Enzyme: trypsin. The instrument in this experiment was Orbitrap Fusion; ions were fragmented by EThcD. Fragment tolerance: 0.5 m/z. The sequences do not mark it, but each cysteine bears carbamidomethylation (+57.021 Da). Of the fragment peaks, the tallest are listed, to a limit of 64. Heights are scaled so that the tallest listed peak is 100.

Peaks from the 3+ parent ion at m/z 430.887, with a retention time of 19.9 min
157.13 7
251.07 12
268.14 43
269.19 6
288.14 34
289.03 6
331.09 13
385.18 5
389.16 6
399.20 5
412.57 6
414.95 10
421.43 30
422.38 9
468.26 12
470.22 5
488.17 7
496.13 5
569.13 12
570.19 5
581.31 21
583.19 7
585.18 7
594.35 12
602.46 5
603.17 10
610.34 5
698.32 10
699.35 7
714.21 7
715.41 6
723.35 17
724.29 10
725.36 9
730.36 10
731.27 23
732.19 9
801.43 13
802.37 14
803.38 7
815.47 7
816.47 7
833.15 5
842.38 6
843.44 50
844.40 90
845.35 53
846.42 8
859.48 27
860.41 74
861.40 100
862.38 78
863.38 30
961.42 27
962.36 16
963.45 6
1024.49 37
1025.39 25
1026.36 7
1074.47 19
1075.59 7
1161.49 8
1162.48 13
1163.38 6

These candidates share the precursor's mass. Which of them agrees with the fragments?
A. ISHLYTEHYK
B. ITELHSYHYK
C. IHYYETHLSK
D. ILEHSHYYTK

IHYYETHLSK, labeled C. Matching b, y, c and z ions: 12 for A, 8 for B, 18 for C and 5 for D.

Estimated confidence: 99%
Identified fragments:
861.40	z7
860.41	y7-17
268.14	c2
1024.49	z8
961.42	c7
581.31	z9(2+) or c9(2+)
1074.47	c8
723.35	c5
331.09	z3
468.26	z4
251.07	b2
594.35	c4
698.32	z6
1161.49	z9 or c9